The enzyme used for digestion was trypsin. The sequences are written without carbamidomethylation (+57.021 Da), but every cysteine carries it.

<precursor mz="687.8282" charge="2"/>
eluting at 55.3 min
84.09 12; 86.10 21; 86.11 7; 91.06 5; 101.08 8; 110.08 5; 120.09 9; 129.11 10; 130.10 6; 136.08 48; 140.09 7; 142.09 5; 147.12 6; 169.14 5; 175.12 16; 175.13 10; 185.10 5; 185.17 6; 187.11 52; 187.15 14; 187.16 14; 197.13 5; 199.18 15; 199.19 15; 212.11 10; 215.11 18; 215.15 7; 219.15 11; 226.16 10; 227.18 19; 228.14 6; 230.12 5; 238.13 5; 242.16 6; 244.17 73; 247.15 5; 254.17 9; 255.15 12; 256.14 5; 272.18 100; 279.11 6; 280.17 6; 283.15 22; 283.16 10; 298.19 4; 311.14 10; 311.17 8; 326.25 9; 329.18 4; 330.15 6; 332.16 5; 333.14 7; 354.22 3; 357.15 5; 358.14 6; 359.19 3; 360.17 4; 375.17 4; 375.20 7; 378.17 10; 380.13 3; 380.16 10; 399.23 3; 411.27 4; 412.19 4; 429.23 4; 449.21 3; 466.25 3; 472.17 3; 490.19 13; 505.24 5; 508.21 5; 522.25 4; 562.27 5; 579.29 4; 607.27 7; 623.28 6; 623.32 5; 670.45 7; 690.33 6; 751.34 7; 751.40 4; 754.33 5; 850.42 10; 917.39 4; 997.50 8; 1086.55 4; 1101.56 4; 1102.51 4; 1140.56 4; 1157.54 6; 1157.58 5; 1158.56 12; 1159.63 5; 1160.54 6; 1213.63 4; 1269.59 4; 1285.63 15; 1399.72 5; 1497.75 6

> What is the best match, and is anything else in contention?
  DVYFVQTYDPK (very strong)

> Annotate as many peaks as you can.
244.17 = y2, 187.11 = a2, 215.11 = b2, 378.17 = b3, 850.42 = y7, 311.17 = internal VQT-H2O, 997.50 = y8, 375.20 = internal FVQ, 751.34 = y6, 1160.54 = y9, 508.21 = internal QTYD, 505.24 = y4-NH3, 623.32 = y5, 522.25 = y4, 360.17 = b3-H2O, 329.18 = internal VQT, 359.19 = y3

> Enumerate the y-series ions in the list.
y2, y3, y4, y5, y6, y7, y8 and y9.